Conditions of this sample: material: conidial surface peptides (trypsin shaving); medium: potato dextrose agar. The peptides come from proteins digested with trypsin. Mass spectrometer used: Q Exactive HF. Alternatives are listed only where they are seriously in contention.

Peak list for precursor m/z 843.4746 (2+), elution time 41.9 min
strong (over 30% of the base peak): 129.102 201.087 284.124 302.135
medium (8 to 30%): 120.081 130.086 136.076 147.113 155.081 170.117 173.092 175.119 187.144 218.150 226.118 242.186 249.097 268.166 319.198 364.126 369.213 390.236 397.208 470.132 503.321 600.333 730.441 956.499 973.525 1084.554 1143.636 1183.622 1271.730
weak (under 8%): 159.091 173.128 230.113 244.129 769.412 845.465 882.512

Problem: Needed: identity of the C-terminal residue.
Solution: It is lysine (K).

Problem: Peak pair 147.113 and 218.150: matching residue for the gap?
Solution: The gap amounts to 71.037; the matching residue is alanine (A) at residue mass 71.037.

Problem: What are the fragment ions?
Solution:
y1-H2O 129.102
y1-NH3 130.086
y1 147.113
a2 173.092
b2 201.087
y2 218.150
int(ATA-H2O) 226.118
int(IK) 242.186
int(ATA) 244.129
b3-H2O 284.124
b3 302.135
y3 319.198
y4 390.236
b4-H2O 397.208
y5 503.321
b6 600.333
y8 730.441
y9 845.465
b9 956.499
y10 973.525
b11 1084.554
y12 1143.636
b12 1183.622
y13 1271.730

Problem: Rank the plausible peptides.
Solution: AETIKGIQDAGVIATAK
Probability correct: 99%

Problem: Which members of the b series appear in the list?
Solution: b2, b3, b6, b9, b11 and b12.

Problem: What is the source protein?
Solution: Probable beta-glucosidase A (bglA, Q4WJJ3, Aspergillus fumigatus), residues 184 to 200.

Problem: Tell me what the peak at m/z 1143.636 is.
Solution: The ion y12 accounts for m/z 1143.636: the last 12 residues (GIQDAGVIATAK), charge 1+.